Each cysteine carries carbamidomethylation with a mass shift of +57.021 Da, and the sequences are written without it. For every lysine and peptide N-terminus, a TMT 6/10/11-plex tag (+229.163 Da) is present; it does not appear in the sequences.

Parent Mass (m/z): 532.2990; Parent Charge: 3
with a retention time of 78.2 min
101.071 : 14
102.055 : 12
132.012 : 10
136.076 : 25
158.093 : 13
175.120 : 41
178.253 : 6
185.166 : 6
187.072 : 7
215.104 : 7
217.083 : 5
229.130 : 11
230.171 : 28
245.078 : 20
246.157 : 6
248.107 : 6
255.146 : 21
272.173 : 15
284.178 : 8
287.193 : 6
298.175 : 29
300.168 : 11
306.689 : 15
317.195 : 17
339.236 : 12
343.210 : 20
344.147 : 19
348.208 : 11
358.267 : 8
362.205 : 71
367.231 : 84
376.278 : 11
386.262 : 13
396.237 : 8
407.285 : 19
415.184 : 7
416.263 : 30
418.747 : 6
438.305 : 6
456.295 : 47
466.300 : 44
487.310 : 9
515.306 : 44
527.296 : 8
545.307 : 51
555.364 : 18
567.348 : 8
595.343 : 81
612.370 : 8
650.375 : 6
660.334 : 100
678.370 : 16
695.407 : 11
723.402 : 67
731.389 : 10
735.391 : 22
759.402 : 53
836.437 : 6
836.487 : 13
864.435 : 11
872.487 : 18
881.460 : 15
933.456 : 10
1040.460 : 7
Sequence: HVEQLVDEVAAR
ID confidence: 99%
Next best: none found
Mods: only the fixed ones
Elemental formula: C66[13C]4H116N19[15N]O22
Calculated monoisotopic mass: 1593.8678 Da
Error: +4.6 ppm
Intensity explained: 67%
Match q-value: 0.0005
Protein: DUF3842 family protein (Dhaf_3632, B8FQW2)
Location: 122-133
Taxon: Desulfitobacterium hafniense
Precursor neutral mass: 1593.875 Da
Order not fixed by the main ion series: none
Fragment annotation:
101.071,immonium Q
102.055,immonium E
158.093,y1-NH3
175.120,y1
215.104,internal VD
217.083,internal DE-CO
229.130,y2-NH3
230.171,cleaved tag
245.078,internal DE
246.157,y2
298.175,b3 2+
300.168,y3-NH3
317.195,y3
339.236,a1
344.147,internal VDE
362.205,b4 2+
367.231,b1
415.184,internal DEVA
416.263,y4
418.747,b5 2+
438.305,a2
466.300,b2
527.296,y5-H2O
545.307,y5
567.348,a3
595.343,b3
660.334,y6
695.407,a4
723.402,b4
759.402,y7
836.487,b5
872.487,y8

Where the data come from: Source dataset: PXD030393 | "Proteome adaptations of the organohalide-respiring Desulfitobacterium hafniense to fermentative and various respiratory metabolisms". The sample derives from Desulfitobacterium hafniense DCB-2. Recorded for this sample: strain: DCB-2; material: cells; extract: OFF-Gel peptide fraction; fraction: 02. Cleaved with trypsin. The peptide ions were fragmented by HCD; the mass spectrometer was Orbitrap Fusion Lumos.